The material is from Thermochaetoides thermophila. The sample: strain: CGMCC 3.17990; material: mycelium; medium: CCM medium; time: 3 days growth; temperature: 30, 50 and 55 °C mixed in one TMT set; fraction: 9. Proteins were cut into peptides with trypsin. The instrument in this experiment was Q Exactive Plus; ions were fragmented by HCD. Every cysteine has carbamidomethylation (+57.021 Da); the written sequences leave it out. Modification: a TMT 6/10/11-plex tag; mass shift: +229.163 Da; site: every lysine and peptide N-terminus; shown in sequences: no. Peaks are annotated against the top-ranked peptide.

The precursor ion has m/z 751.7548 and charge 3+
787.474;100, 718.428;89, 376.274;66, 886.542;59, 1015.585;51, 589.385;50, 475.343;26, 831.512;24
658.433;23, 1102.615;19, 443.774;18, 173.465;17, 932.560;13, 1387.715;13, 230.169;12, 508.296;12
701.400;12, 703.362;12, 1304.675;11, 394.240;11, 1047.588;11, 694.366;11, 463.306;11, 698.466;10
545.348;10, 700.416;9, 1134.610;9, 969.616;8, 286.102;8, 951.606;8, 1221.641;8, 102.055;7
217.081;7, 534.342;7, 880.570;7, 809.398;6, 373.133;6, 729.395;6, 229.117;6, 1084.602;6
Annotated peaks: 376.27 y(1), 230.17 tag ion, 694.37 y(4), 463.31 y(2), 698.47 b(4), 969.62 b(7), 951.61 b(7)-H2O, 102.06 E immonium, 534.34 y(3), 880.57 b(6)-H2O, 809.40 y(5)
Plausible peptides:
1. LLELLSALGTGFDCASK, good, 90%
PTMs: only the fixed ones
Elemental formula: C95[13C]8H171N21[15N]2O30S
Precursor error: -2.9 ppm
Intensity explained: 19%
Cleavages seen: 7 of 16
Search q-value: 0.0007
Protein match: Ornithine decarboxylase (CTHT_0066290, G0SGG9)
Protein's organism: Chaetomium thermophilum
Precursor neutral mass: 2252.243 Da